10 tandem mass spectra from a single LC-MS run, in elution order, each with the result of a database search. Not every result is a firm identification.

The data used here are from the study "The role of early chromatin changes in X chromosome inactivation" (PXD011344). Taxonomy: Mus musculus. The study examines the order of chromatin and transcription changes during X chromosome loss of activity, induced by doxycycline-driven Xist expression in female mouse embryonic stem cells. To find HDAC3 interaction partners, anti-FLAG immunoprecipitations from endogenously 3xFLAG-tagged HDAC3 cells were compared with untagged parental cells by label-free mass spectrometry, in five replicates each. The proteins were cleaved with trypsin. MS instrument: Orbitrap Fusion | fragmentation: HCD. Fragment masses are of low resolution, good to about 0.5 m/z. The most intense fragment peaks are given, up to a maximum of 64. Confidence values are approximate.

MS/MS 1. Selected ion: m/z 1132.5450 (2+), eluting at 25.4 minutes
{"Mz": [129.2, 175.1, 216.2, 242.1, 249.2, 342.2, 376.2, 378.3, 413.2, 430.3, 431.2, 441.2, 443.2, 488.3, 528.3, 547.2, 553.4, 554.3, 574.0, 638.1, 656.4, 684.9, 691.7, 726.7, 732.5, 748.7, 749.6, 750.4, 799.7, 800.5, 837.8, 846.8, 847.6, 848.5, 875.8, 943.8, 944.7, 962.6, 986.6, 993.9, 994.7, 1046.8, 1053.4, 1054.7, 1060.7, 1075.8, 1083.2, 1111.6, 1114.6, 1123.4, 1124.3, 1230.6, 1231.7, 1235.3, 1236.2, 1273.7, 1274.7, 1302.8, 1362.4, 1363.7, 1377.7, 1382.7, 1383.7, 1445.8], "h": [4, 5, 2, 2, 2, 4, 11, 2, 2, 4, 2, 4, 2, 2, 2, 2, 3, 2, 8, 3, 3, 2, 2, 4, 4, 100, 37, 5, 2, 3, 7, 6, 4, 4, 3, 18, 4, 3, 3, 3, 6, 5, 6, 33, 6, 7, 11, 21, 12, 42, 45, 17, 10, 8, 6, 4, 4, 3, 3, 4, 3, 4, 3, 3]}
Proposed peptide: EFTPDEVSKPTANDIKDGGSR picked at isotope +1, 98%
Chemical formula: C95H151N27O37
Backbone bonds with an ion: 7 of 20
Assigned peaks:
  175.1 y1
  249.2 a2
  376.2 y4
  378.3 b3
  732.5 y7
  800.5 b7-H2O
  943.8 y18^2+
  1123.4 precursor-H2O^2+
  1230.6 y12
  1274.7 a12
  1302.8 b12
  1445.8 y14

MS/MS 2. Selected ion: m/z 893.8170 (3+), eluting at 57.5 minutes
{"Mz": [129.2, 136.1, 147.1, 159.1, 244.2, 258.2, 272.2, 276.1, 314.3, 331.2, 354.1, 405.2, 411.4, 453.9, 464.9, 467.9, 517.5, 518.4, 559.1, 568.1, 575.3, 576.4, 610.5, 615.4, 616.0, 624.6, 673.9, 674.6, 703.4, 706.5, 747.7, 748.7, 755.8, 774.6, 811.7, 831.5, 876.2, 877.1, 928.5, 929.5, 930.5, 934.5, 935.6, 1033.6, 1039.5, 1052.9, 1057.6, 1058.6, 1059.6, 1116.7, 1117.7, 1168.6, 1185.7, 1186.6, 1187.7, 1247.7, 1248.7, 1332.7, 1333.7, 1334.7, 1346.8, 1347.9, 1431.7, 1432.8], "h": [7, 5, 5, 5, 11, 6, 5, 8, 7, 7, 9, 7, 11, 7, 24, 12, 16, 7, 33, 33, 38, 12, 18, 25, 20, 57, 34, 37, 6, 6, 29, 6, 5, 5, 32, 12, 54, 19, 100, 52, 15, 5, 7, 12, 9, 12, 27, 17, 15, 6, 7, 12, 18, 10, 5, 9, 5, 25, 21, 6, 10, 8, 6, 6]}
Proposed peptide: KRHIGNDIVTIVFQEPGAQPFSPK picked at isotope +1, 85%
Chemical formula: C122H192N34O34
Backbone bonds with an ion: 17 of 23
Assigned peaks:
  129.2 y1-H2O
  147.1 y1
  244.2 y2
  314.3 y3-NH3
  331.2 y3
  354.1 b6^2+
  405.2 b3-NH3
  411.4 b7^2+
  464.9 y9^2+
  467.9 b8^2+
  517.5 b9^2+ or b4-H2O
  568.1 b10^2+
  575.3 y5
  576.4 y5 isotope
  624.6 b11^2+
  673.9 b12^2+
  703.4 y6
  706.5 b6
  747.7 b13^2+
  774.6 y7
  811.7 b14^2+
  831.5 y8
  876.2 b15^2+
  928.5 y9
  934.5 b8
  1033.6 b9
  1039.5 y10-H2O
  1052.9 b19^2+
  1057.6 y10
  1058.6 y10 isotope
  1116.7 b10-H2O
  1117.7 b10-NH3
  1168.6 y11-NH3
  1185.7 y11
  1186.6 y11 isotope
  1247.7 b11
  1248.7 b11 isotope
  1332.7 y12
  1333.7 y12 isotope
  1346.8 b12
  1347.9 b12 isotope
  1431.7 y13
  1432.8 y13 isotope

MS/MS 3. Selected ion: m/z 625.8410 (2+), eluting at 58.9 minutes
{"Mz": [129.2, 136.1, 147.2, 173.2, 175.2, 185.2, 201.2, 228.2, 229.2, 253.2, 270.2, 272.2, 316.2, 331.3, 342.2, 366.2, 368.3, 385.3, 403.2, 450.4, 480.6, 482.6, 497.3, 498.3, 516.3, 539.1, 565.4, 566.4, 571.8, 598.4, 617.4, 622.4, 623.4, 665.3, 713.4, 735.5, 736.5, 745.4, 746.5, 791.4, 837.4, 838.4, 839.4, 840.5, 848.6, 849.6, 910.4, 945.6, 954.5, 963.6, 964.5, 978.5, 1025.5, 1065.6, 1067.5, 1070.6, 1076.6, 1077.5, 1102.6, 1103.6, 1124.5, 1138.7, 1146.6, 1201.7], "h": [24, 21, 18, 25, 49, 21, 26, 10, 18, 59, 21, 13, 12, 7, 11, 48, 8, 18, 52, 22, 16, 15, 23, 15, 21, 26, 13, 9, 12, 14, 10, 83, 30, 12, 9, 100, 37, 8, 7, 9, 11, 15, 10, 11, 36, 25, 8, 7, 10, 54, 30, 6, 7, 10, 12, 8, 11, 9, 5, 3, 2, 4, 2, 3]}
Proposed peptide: SSLDILGDFKR, 99%
Chemical formula: C55H91N15O18
Backbone bonds with an ion: 6 of 10
Assigned peaks:
  147.2 a2
  175.2 y1 or b2
  270.2 b3-H2O
  368.3 y6^2+
  385.3 b4-H2O
  403.2 b4
  450.4 y3
  482.6 y8^2+
  516.3 b5
  539.1 y9^2+ or b10^2+
  565.4 y4
  622.4 y5
  623.4 y5 isotope
  735.5 y6
  736.5 y6 isotope
  848.6 y7
  849.6 y7 isotope
  945.6 y8-H2O
  963.6 y8
  964.5 y8 isotope
  1076.6 b10 or y9
  1146.6 y10-NH3

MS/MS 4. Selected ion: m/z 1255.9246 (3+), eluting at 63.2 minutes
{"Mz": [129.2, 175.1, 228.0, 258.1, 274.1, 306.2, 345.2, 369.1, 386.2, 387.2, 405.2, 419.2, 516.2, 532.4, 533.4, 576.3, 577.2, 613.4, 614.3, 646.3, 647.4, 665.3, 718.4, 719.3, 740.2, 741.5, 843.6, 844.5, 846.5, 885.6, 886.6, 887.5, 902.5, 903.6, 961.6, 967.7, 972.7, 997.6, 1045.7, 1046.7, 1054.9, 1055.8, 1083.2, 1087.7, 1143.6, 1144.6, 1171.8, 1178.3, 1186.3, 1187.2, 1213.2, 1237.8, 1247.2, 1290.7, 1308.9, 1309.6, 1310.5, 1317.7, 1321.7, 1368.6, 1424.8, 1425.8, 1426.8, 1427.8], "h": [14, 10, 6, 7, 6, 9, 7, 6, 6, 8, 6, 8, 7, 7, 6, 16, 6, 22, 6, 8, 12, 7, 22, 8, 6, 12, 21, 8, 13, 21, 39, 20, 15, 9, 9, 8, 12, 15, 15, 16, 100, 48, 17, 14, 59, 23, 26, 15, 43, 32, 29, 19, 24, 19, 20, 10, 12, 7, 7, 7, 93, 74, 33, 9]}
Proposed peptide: SWASNKQGGQGDGIQVNSQFQQEFPSLQAAGDQEK picked at isotope +1, 85%
Chemical formula: C160H242N48O58
Backbone bonds with an ion: 10 of 34
Assigned peaks:
  129.2 y1-H2O
  258.1 y2-H2O
  274.1 b2
  345.2 b3
  386.2 y3-H2O
  387.2 y3-NH3
  576.3 y5
  577.2 y5 isotope
  647.4 y6
  718.4 y7
  719.3 y7 isotope
  846.5 y8
  1045.7 b20^2+
  1046.7 y10
  1143.6 y11
  1144.6 y11 isotope
  1237.8 y22-H2O^2+ or b23^2+
  1290.7 y12
  1368.6 b14-H2O

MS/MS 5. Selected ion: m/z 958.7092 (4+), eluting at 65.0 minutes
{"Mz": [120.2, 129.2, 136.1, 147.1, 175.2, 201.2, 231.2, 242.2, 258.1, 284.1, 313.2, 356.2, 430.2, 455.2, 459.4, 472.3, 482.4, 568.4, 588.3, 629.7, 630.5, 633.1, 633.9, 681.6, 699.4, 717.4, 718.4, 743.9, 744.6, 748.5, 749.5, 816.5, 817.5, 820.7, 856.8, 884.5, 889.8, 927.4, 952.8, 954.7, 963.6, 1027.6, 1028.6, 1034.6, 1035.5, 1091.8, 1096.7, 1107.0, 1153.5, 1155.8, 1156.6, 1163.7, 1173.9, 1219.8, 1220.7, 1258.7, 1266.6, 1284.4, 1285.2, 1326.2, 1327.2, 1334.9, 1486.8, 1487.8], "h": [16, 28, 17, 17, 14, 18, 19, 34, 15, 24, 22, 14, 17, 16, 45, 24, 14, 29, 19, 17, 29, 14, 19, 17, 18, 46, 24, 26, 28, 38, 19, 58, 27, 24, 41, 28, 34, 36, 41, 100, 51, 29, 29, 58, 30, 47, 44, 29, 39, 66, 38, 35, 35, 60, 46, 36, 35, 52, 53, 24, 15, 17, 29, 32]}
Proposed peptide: NGSFWRPPPLNPYLHGMSEEQETEAFVEEPSKK picked at isotope +1, 55% or N(+0.98)GSFWRPPPLNPYLHGMSEEQETEAFVEEPSKK, 30%
Assigned peaks for the first candidate:
  120.2 imm. F
  129.2 y1-H2O
  136.1 imm. Y
  147.1 y1
  231.2 a3
  242.2 b3-NH3
  459.4 y4
  482.4 y8^2+
  588.3 y5
  633.1 y11^2+
  633.9 b11^2+
  699.4 y6-H2O
  717.4 y6
  718.4 y6 isotope
  748.5 b6
  749.5 b6 isotope
  816.5 y7
  817.5 y7 isotope
  820.7 b14^2+
  856.8 b22^3+
  963.6 y8
  1034.6 y9
  1035.5 y9 isotope
  1096.7 y19^2+
  1153.5 y20^2+
  1155.8 b20^2+
  1163.7 y10
  1219.8 b21^2+
  1266.6 b11
  1284.4 b22^2+
  1334.9 b23^2+

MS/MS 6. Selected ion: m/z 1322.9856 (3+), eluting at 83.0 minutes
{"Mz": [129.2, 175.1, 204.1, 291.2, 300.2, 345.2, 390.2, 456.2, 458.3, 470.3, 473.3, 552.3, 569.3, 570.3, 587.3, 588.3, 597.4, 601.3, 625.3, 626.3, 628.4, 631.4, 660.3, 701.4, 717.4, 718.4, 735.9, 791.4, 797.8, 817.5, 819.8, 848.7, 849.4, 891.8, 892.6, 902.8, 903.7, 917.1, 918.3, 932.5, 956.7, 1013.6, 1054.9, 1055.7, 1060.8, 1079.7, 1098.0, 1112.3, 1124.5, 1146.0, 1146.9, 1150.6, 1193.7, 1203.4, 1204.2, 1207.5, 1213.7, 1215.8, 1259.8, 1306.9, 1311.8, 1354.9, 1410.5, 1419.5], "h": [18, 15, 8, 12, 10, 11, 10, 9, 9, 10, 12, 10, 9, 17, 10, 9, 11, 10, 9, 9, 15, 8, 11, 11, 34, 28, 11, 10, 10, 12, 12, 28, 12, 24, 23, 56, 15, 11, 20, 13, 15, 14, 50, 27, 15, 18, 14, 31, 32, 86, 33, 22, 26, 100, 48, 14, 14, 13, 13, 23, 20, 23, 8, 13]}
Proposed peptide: SSIGQNMVTIVQSN(+0.98)GNLDPVESPEGYVAFSKPTEVSGK, 35% or SSIGQNMVTIVQSNGNLDPVESPEGYVAFSKPTEVSGK picked at isotope +1, 15% or SSIGQNMVTIVQSNGN(+0.98)LDPVESPEGYVAFSKPTEVSGK, 10% or SSIGQNMVTIVQ(+0.98)SNGNLDPVESPEGYVAFSKPTEVSGK, 5%
Assigned peaks for the first candidate:
  129.2 y1-H2O
  175.1 b2
  204.1 y2
  291.2 y3
  345.2 b4
  390.2 y4
  456.2 b5-NH3
  473.3 b5
  569.3 b6-H2O
  570.3 b6-NH3
  587.3 b6
  701.4 b7-NH3
  717.4 y7
  817.5 b8
  848.7 y16^2+
  918.3 b9
  932.5 y9
  956.7 y18^2+
  1013.6 b10-H2O
  1054.9 y20^2+
  1079.7 y10
  1112.3 y21^2+
  1150.6 y11
  1311.8 y25^2+
  1419.5 y27^2+

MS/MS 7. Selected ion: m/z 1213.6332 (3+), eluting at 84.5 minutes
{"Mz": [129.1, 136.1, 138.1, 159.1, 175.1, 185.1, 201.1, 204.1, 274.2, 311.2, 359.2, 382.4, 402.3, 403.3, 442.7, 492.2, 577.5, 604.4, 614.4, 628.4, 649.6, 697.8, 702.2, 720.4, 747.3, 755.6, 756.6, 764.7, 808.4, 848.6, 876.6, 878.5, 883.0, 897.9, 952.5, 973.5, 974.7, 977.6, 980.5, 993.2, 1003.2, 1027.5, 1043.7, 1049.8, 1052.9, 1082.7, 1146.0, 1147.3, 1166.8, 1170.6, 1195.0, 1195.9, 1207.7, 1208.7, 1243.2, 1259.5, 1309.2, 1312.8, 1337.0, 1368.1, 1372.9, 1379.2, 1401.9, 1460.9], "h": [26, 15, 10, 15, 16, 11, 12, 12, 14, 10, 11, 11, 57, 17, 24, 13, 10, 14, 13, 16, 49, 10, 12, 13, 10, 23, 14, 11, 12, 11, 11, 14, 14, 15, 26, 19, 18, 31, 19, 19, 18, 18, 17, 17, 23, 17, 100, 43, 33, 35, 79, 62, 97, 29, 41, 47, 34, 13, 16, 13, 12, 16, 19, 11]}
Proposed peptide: LSQYLDSSQVKPLFQFFVPDALNDRNPDVRK picked at isotope +2, 60% or LSQYLDSSQVKPLFQFFVPDALN(+0.98)DRNPDVRK picked at isotope +1, 15% or LSQYLDSSQVKPLFQFFVPDALNDRN(+0.98)PDVRK picked at isotope +1, 10%
Deamidation and a 13C precursor both add about 1 Da.
Assigned peaks for the first candidate:
  129.1 y1-H2O
  136.1 imm. Y
  201.1 b2
  311.2 b3-H2O
  402.3 y3
  403.3 y3 isotope
  442.7 y7^2+
  492.2 b4
  614.4 y5
  649.6 y11^2+
  720.4 b6
  755.6 y13^2+
  764.7 y19^3+
  878.5 y15^2+
  973.5 y25^3+
  1146.0 y19^2+
  1170.6 b20^2+
  1195.0 y20^2+

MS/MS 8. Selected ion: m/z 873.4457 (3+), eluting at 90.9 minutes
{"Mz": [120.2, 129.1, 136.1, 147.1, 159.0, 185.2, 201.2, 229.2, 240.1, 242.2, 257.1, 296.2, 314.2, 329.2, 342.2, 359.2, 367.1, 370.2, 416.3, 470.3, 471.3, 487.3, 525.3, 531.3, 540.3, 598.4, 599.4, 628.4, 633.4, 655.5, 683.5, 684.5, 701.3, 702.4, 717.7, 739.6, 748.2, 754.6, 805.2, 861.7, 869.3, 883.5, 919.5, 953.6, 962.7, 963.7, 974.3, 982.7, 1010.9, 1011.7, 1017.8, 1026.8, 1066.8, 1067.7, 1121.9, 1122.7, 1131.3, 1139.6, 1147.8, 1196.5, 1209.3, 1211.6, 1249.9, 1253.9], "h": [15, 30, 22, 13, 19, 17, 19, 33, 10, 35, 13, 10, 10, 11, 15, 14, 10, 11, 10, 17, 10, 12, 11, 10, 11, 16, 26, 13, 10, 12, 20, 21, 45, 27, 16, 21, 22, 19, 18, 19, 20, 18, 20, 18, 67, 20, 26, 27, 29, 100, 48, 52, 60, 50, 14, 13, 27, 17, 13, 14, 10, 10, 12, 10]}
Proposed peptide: LDLQQGQDLLQGLSKLS(+79.97)PSTSGPR, 95%
Chemical formula: C108H185N32O41P
Backbone bonds with an ion: 10 of 23
Assigned peaks:
  201.2 a2
  229.2 b2
  314.2 a3
  329.2 y3
  342.2 b3
  416.3 y4
  470.3 b4
  598.4 b5
  701.3 y7
  702.4 y7 isotope
  748.2 y14^2+
  883.5 y9-H3PO4
  982.7 y18^2+
  1010.9 y19^2+
  1196.5 y11

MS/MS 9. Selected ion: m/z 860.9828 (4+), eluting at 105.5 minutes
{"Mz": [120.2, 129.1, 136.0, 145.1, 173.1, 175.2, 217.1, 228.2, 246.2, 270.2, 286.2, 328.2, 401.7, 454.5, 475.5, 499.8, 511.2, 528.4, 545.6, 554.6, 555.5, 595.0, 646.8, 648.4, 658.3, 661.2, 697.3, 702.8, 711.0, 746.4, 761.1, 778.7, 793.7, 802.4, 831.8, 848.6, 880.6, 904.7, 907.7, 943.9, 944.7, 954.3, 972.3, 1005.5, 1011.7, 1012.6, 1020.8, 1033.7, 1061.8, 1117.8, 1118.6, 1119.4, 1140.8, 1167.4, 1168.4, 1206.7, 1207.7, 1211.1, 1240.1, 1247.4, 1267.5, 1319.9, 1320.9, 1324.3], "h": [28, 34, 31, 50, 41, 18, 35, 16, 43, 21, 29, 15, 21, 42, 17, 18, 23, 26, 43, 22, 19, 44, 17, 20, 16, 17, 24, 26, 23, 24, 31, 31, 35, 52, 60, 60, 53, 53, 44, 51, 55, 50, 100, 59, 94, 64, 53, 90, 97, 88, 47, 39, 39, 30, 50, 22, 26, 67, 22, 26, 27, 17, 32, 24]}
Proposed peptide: LRPLVQAELSVLVDVLHRPELLFPENTDAR picked at isotope +1, 90%
Chemical formula: C155H255N43O45
Backbone bonds with an ion: 13 of 29
Assigned peaks:
  120.2 imm. F
  136.0 b2^2+
  175.2 y1
  228.2 y2-H2O
  246.2 y2
  270.2 b2
  401.7 y7^2+
  454.5 b8^2+
  475.5 y8^2+
  511.2 b9^2+
  554.6 b10^2+
  778.7 b7 or y20^3+
  793.7 b21^3+
  802.4 y7
  880.6 b23^3+
  904.7 y15^2+
  907.7 b8
  954.3 y16^2+
  1011.7 y17^2+
  1117.8 y19^2+
  1167.4 y20^2+
  1206.7 b11
  1211.1 y21^2+
  1267.5 y22^2+
  1319.9 b12 or b23^2+

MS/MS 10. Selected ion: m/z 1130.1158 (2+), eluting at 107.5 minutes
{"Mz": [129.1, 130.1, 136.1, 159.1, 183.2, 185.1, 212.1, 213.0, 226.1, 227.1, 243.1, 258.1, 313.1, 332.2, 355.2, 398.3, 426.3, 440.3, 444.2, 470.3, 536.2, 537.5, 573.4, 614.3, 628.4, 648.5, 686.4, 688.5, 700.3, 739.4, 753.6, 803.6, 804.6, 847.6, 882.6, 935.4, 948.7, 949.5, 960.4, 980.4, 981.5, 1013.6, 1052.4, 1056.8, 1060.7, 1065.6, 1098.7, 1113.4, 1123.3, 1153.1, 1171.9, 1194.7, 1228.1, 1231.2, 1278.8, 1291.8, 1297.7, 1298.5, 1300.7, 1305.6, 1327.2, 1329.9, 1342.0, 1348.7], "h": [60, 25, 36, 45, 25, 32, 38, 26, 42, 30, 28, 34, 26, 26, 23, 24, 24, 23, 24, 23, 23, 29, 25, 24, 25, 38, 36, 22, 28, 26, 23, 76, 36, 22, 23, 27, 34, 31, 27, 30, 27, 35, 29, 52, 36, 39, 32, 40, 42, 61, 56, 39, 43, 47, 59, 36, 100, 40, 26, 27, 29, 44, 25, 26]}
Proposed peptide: AERILGIEVAVESLLPS(+79.97)ARR, 40%
Assigned peaks:
  183.2 b2-H2O
  313.1 y2-H2O
  470.3 b4
  753.6 b7
  882.6 b8
  1052.4 b10
  1278.8 y11